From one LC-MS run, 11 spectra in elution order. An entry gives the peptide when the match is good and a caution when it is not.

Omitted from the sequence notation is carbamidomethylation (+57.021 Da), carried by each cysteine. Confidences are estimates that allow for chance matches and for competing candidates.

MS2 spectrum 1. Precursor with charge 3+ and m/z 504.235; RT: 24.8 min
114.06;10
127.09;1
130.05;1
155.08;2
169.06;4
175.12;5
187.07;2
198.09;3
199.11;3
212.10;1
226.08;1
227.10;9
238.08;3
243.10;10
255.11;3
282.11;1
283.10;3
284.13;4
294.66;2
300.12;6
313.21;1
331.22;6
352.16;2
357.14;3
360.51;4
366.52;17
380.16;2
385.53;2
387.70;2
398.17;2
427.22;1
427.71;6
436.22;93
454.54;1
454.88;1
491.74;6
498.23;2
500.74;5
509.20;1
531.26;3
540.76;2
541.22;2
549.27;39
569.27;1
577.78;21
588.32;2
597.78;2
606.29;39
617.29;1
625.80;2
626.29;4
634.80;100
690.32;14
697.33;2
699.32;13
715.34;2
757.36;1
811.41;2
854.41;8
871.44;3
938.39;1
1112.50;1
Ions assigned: 175.12 y1 +R | 331.22 y2 +R | 588.32 y4 +QE | 294.66 y4^2+ | 387.70 y6^2+ +GE | 871.44 y7 +P | 436.22 y7^2+ | 500.74 y8^2+ +E | 549.27 y9^2+ +P | 577.78 y10^2+ +G | 606.29 y11^2+ +G | 634.80 y12^2+ +G | 699.32 y13^2+ +E | 114.06 b1 +[+42.0106]-A | 243.10 b2 +E | 300.12 b3 +G | 357.14 b4 +G | 313.21 y2-H2O | 757.36 y6-NH3 | 854.41 y7-NH3 | 427.22 y7-H2O^2+ | 427.71 y7-NH3^2+ | 491.74 y8-H2O^2+ | 540.76 y9-NH3^2+ | 569.27 y10-NH3^2+ | 597.78 y11-NH3^2+ | 625.80 y12-H2O^2+ | 626.29 y12-NH3^2+ | 690.32 y13-H2O^2+ | 282.11 b3-H2O | 498.23 parent-H2O^3+ | 127.09 int. GP-CO | 155.08 int. GP | 169.06 int. EG-H2O | 187.07 int. EG | 199.11 int. PE-CO | 212.10 int. GGP | 227.10 int. PE | 284.13 int. GPE | 697.33 int. PGEQER
Call: [+42.0106]-AEGGGPEPGEQERR [99%]
Theoretical neutral mass: 1509.6808 Da

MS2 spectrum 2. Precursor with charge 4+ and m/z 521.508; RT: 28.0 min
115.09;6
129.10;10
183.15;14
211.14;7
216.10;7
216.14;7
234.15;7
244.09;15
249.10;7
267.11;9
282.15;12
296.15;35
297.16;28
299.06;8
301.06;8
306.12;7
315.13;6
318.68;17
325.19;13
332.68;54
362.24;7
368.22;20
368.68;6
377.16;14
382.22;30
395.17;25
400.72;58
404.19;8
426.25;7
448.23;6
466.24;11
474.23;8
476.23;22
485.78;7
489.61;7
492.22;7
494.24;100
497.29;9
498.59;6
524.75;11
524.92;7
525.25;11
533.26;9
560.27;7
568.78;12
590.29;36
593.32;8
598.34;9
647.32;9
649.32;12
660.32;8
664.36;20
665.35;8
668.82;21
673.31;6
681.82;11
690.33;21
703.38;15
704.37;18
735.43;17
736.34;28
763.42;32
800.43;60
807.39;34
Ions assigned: 234.15 y2 +SK | 362.24 y3 +K | 649.32 y6 +GDD | 736.34 y7 +S | 368.68 y7^2+ | 807.39 y8 +A | 404.19 y8^2+ | 533.26 y10^2+ +TR[+0.9840] | 568.78 y11^2+ +A | 690.33 y13^2+ +NE | 267.11 b2 +EH | 395.17 b4 +GA | 494.24 b5 +V | 296.15 b6^2+ +P | 704.37 b7 +L | 474.23 b9^2+ +NE | 560.27 b11^2+ +AT | 129.10 y1-H2O | 216.14 y2-H2O | 524.75 y10-NH3^2+ | 681.82 y13-NH3^2+ | 249.10 b2-H2O | 306.12 b3-H2O | 377.16 b4-H2O | 476.23 b5-H2O | 466.24 a5 | 216.10 int. ASG | 315.13 int. NEA | 325.19 int. PLN | 525.25 y10-NH3^2+ isotope
Call: EHGAVPLNEATR[+0.9840]ASGDDKSK [90%]; alternatively EHGAVPLN[+0.9840]EATRASGDDKSK [10%]
Theoretical neutral mass: 2081.9978 Da

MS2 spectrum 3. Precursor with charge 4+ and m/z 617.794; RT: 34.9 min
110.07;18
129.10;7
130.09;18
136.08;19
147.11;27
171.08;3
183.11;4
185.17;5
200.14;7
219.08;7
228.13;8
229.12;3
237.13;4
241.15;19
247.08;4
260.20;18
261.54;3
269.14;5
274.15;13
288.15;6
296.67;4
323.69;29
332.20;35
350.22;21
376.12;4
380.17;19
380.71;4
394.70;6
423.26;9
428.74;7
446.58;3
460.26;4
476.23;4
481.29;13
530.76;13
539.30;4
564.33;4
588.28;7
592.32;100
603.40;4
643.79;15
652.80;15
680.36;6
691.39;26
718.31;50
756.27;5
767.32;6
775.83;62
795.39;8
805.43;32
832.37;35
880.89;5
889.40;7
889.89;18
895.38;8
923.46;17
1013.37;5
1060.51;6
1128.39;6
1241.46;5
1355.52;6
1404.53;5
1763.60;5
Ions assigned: 147.11 y1 +K | 260.20 y2 +I | 423.26 y3 +Y | 680.36 y5 +QE | 795.39 y6 +D | 923.46 y7 +Q | 1060.51 y8 +H | 530.76 y8^2+ | 588.28 y9^2+ +D | 652.80 y10^2+ +E | 718.31 y11^2+ +M | 775.83 y12^2+ +D | 832.37 y13^2+ +L | 889.40 y14^2+ +N | 350.22 b3 +LVH | 592.32 b6 +GGQ | 296.67 b6^2+ | 691.39 b7 +V | 805.43 b8 +N | 129.10 y1-H2O | 130.09 y1-NH3 | 643.79 y10-H2O^2+ | 767.32 y12-NH3^2+ | 880.89 y14-NH3^2+ | 288.15 b6-NH3^2+ | 394.70 b8-NH3^2+ | 185.17 a2 | 564.33 a6 | 200.14 int. QV-CO | 219.08 int. DM-CO | 228.13 int. QV | 229.12 int. LD | 237.13 int. VH | 247.08 int. DM | 376.12 int. DME | 380.17 int. HGGQ | 110.07 imm. H | 136.08 imm. Y
Call: LVHGGQVNLDMEDHQDQEYIK [99%]
Theoretical neutral mass: 2467.1438 Da

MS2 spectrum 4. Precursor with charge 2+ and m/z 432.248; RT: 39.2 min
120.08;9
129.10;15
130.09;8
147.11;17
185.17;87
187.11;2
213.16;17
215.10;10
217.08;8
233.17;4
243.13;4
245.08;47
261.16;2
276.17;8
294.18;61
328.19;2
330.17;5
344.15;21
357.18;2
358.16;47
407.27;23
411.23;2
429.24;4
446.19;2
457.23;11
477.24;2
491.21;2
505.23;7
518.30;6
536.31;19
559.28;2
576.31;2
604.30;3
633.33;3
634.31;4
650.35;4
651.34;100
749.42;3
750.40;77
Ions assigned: 147.11 y1 +K | 294.18 y2 +F | 407.27 y3 +L | 536.31 y4 +E | 651.34 y5 +N[+0.9840] | 750.40 y6 +V | 213.16 b2 +IV | 328.19 b3 +N[+0.9840] | 457.23 b4 +E | 129.10 y1-H2O | 130.09 y1-NH3 | 276.17 y2-H2O | 518.30 y4-H2O | 633.33 y5-H2O | 634.31 y5-NH3 | 185.17 a2 | 429.24 a4 | 187.11 int. VN[+0.9840]-CO | 215.10 int. VN[+0.9840] | 217.08 int. N[+0.9840]E-CO | 233.17 int. LF-CO | 243.13 int. EL | 245.08 int. N[+0.9840]E | 261.16 int. LF | 344.15 int. VN[+0.9840]E | 358.16 int. N[+0.9840]EL | 505.23 int. N[+0.9840]ELF | 120.08 imm. F
Call: IVN[+0.9840]ELFK [99%]
Theoretical neutral mass: 862.4800 Da

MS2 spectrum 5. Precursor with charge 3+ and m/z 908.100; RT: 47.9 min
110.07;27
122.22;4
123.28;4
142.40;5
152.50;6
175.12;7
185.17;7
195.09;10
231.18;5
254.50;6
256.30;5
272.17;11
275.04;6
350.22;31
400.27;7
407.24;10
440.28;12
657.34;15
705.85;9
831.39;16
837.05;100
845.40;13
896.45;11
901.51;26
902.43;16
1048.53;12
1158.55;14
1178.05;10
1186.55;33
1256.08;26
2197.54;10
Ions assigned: 175.12 y1 +R | 272.17 y2 +P | 400.27 y3 +K | 657.34 y10^2+ | 1186.55 y20^2+ | 837.05 y21^3+ +H | 350.22 b3 +LVH | 407.24 b4 +G | 705.85 y11-H2O^2+ | 1178.05 y20-NH3^2+ | 185.17 a2 | 110.07 imm. H
Call: LVHGGQVNLDMEDHQDQEYIKPR isolated at M+1 [50%]; alternatively LVHGGQVN[+0.9840]LDMEDHQDQEYIKPR [20%]; alternatively LVHGGQ[+0.9840]VNLDMEDHQDQEYIKPR [15%]

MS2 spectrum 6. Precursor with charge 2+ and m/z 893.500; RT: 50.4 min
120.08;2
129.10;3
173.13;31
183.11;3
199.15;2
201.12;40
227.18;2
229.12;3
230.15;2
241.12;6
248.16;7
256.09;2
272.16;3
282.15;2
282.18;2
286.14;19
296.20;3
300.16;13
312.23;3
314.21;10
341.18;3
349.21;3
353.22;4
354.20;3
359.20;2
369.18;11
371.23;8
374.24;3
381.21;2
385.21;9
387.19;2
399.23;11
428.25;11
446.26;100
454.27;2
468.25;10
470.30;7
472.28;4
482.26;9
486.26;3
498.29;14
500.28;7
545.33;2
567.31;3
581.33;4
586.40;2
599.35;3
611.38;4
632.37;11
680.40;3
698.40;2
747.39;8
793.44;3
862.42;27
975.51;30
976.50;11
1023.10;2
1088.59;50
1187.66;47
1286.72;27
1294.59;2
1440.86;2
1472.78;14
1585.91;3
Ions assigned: 248.16 y2 +TK | 349.21 y3 +T | 446.26 y4 +P | 545.33 y5 +V | 632.37 y6 +S | 747.39 y7 +D | 862.42 y8 +D | 975.51 y9 +I | 1088.59 y10 +L | 1187.66 y11 +V | 1286.72 y12 +V | 1472.78 y14 +N[+0.9840]A | 793.44 y15^2+ +L | 201.12 b2 +SI | 314.21 b3 +L | 500.28 b5 +N[+0.9840]A | 599.35 b6 +V | 698.40 b7 +V | 129.10 y1-H2O | 230.15 y2-H2O | 428.25 y4-H2O | 183.11 b2-H2O | 296.20 b3-H2O | 482.26 b5-H2O | 581.33 b6-H2O | 680.40 b7-H2O | 173.13 a2 | 472.28 a5 | 199.15 int. VV | 227.18 int. IL | 229.12 int. LN[+0.9840] | 286.14 int. N[+0.9840]AV | 300.16 int. LN[+0.9840]A | 312.23 int. VVL | 385.21 int. N[+0.9840]AVV | 399.23 int. LN[+0.9840]AV
Call: SILN[+0.9840]AVVLIDDSVPTTK [99%]
Theoretical neutral mass: 1784.9771 Da

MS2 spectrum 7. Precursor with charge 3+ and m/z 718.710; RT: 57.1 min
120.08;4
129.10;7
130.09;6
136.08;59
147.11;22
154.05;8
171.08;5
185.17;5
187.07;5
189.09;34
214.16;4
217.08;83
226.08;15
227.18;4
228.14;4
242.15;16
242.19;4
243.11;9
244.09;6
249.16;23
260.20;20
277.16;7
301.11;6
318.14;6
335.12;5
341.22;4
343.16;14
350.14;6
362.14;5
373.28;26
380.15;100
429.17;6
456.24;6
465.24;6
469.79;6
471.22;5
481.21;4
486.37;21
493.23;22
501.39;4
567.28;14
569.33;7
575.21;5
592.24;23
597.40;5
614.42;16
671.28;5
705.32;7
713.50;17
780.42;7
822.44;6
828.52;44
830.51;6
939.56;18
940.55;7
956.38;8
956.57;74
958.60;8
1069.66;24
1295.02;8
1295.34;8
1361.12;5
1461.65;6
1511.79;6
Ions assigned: 147.11 y1 +K | 260.20 y2 +L | 373.28 y3 +L | 486.37 y4 +I | 614.42 y5 +Q | 713.50 y6 +V | 828.52 y7 +D | 956.57 y8 +Q | 1069.66 y9 +L | 217.08 b2 +SE | 380.15 b3 +Y | 493.23 b4 +I | 956.38 b8 | 129.10 y1-H2O | 130.09 y1-NH3 | 242.19 y2-H2O | 597.40 y5-NH3 | 939.56 y8-NH3 | 469.79 y8-H2O^2+ | 822.44 y14-NH3^2+ | 362.14 b3-H2O | 189.09 a2 | 465.24 a4 | 187.07 int. GE | 214.16 int. QL-CO | 226.08 int. EN-H2O | 227.18 int. IL | 228.14 int. VQ | 242.15 int. QL | 243.11 int. NQ | 244.09 int. EN | 249.16 int. YI-CO | 277.16 int. YI | 301.11 int. GEN | 341.22 int. VQI | 343.16 int. QDV | 350.14 int. YGE | 429.17 int. GENQ | 456.24 int. LQDV | 471.22 int. QDVQ | 136.08 imm. Y
Call: SEYIYGENQLQDVQILLK isolated at M+1 [85%]
Theoretical neutral mass: 2152.1052 Da

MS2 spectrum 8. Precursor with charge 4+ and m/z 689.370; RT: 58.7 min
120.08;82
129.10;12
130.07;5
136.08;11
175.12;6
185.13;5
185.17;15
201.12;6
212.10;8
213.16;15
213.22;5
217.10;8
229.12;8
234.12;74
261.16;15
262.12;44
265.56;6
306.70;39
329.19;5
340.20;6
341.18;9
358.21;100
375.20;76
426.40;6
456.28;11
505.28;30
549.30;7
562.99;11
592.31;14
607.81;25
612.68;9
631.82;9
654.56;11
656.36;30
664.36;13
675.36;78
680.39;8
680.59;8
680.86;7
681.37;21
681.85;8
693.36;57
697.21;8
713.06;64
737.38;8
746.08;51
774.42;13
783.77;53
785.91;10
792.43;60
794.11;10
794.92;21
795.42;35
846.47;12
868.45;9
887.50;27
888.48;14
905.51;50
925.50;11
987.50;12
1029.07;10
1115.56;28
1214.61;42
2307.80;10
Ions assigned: 261.16 y2 +NK | 358.21 y3 +P | 505.28 y4 +F | 592.31 y5 +S | 693.36 y6 +T | 792.43 y7 +V | 905.51 y8 +L | 262.12 b2 +NF | 375.20 b3 +I | 680.86 b12^2+ | 794.92 b14^2+ +LD | 868.45 b15^2+ +F | 129.10 y1-H2O | 340.20 y3-H2O | 341.18 y3-NH3 | 774.42 y7-H2O | 887.50 y8-H2O | 888.48 y8-NH3 | 785.91 b14-H2O^2+ | 234.12 a2 | 185.13 int. AL | 185.17 int. IV-CO | 201.12 int. VT | 212.10 int. PN | 213.16 int. IV | 229.12 int. LD | 120.08 imm. F | 681.37 b12^2+ isotope | 795.42 b14^2+ isotope
Call: NFIVQSRPEFAALDFILVTSFPNK isolated at M+1 [70%]; alternatively NFIVQ[+0.9840]SRPEFAALDFILVTSFPNK [20%]

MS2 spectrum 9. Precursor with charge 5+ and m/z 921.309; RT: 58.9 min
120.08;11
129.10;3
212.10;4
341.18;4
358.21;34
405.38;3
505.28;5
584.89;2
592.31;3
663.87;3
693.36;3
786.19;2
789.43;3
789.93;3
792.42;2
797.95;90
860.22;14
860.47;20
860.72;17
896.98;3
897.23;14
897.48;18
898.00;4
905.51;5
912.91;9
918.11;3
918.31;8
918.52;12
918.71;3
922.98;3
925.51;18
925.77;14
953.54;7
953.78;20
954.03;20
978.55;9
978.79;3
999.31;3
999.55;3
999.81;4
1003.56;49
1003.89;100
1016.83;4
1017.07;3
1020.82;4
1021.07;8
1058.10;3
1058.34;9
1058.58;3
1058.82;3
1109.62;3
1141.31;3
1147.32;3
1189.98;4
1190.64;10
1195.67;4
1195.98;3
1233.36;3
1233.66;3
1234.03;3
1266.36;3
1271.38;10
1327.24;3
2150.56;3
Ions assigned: 358.21 y3 +PNK | 505.28 y4 +F | 592.31 y5 +S | 693.36 y6 +T | 792.42 y7 +V | 905.51 y8 +L | 1003.56 y26^3+ | 797.95 b13^2+ | 1195.67 b30^3+ | 1233.36 b31^3+ +I | 129.10 y1-H2O | 341.18 y3-NH3 | 897.48 y16-H2O^2+ | 789.43 b13-NH3^2+ | 120.08 imm. F | 789.93 b13-NH3^2+ isotope | 1003.89 y26^3+ isotope
Call: LIQRFNSTHRILDVRNFIVQSRPEFAALDFILVTSFPNK [60%]

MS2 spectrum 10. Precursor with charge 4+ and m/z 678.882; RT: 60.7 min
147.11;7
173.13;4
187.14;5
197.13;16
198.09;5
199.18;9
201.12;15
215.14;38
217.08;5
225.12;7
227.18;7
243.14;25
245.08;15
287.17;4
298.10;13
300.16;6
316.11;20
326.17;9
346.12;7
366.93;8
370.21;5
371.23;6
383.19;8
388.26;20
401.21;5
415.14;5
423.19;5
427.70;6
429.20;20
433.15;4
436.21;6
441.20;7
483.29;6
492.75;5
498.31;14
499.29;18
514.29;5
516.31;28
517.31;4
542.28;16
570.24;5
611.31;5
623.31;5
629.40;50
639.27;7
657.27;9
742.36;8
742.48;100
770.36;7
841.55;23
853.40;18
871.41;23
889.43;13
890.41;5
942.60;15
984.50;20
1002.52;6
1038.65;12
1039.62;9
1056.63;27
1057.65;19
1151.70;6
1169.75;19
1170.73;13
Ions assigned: 147.11 y1 +K | 388.26 y3 +QL | 516.31 y4 +Q | 629.40 y5 +L | 742.48 y6 +L | 841.55 y7 +V | 942.60 y8 +T | 1056.63 y9 +N | 243.14 b2 +EL | 371.23 y3-NH3 | 498.31 y4-H2O | 499.29 y4-NH3 | 1038.65 y9-H2O | 1039.62 y9-NH3 | 225.12 b2-H2O | 326.17 b3-H2O | 441.20 b4-H2O | 570.24 b5-H2O | 657.27 b6-H2O | 770.36 b7-H2O | 871.41 b8-H2O | 984.50 b9-H2O | 215.14 a2 | 173.13 int. SL-CO | 199.18 int. LL-CO | 201.12 int. SL | 217.08 int. TD | 227.18 int. LL | 245.08 int. DE | 298.10 int. EAD-H2O | 300.16 int. ADI | 316.11 int. EAD | 346.12 int. TDE | 370.21 int. LQQ | 429.20 int. LEAD | 483.29 int. LLQQ
Call: ELTDESLTLLEADILNTVLLQQLK [90%]
Theoretical neutral mass: 2711.4844 Da

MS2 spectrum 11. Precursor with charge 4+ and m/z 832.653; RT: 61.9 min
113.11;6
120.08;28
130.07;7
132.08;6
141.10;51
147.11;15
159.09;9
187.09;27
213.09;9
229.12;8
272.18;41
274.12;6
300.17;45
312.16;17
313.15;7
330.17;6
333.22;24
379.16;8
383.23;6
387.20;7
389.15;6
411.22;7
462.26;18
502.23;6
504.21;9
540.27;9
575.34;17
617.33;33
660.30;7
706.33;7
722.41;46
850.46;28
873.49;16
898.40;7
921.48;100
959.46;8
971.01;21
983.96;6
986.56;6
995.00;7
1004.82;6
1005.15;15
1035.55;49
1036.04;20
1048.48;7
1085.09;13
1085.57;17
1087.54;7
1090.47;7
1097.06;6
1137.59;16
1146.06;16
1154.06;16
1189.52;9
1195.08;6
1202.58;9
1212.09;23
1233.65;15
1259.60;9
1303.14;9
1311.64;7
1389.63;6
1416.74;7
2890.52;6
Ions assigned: 147.11 y1 +K | 333.22 y3 +SV | 462.26 y4 +E | 575.34 y5 +L | 722.41 y6 +F | 850.46 y7 +Q | 1035.55 y9 +NA | 1233.65 y11 +PT | 617.33 y11^2+ | 1154.06 y20^2+ | 1311.64 y23^2+ +SLD | 300.17 b2 +LW | 387.20 b3 +S | 502.23 b4 +N[+0.9840] | 706.33 b6 +GF | 995.00 y17-NH3^2+ | 1087.54 y19-H2O^2+ | 1202.58 y21-H2O^2+ | 1259.60 y22-NH3^2+ | 1303.14 y23-NH3^2+ | 272.18 a2 | 229.12 int. LD | 274.12 int. WS | 312.16 int. LES-H2O | 313.15 int. PTN | 330.17 int. LES | 389.15 int. WSN[+0.9840] | 504.21 int. PYNE | 120.08 imm. F | 159.09 imm. W
Call: LWSN[+0.9840]GFSLDDGELRPYNEPTNAQFLESVK [90%]
Theoretical neutral mass: 3326.5732 Da

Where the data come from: Species sampled: Homo sapiens. The sample was digested using trypsin. Fragmentation by HCD.